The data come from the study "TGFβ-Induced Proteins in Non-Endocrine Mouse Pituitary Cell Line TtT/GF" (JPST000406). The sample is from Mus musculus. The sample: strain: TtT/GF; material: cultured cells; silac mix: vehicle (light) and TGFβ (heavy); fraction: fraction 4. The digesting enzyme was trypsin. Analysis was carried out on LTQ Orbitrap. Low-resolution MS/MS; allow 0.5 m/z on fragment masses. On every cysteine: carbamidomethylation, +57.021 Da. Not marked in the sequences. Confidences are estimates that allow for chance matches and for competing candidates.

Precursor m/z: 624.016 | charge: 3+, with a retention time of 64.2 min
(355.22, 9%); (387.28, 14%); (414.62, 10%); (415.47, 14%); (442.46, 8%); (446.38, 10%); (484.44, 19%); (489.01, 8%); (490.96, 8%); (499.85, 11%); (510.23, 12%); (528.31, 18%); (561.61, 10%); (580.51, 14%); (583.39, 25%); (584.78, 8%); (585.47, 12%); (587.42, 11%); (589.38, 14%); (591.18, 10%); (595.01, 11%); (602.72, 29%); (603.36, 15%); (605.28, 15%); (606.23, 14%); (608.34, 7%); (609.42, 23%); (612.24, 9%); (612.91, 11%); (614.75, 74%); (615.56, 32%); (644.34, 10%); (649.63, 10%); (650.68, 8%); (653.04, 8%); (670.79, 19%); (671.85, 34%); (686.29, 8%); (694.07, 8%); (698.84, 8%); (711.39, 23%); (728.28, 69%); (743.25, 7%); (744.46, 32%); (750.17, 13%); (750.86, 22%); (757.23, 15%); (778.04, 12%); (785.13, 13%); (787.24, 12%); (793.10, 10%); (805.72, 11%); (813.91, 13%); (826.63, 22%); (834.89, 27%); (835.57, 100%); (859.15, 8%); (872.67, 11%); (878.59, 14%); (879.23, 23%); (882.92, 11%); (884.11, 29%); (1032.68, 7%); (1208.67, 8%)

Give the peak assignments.
355.22 y3 | 484.44 y4 | 583.39 y5 | 711.39 y6 | 499.85 y9(2+) | 1208.67 y11 | 671.85 y12(2+) | 728.28 y13(2+) | 778.04 y14(2+) | 835.57 y15(2+) | 879.23 y16(2+) | 528.31 b5 | 872.67 b8 | 580.51 b11(2+) | 694.07 b13(2+) | 490.96 y9-H2O(2+) | 785.13 b15-H2O(2+) | 387.28 a4

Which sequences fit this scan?
LSDVLK[Label:13C(6)]PLTDAQVEAMK[Label:13C(6)], probability 0.99

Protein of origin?
Symplekin (Sympk, Q80X82), residues 546 to 562.

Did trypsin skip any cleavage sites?
No site was missed.

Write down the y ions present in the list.
y3, y4, y5, y6, y9, y11, y12, y13, y14, y15 and y16.

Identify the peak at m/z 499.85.
The peak at m/z 499.85 belongs to y9(2+), i.e. the last 9 residues (TDAQVEAMK), charge 2+.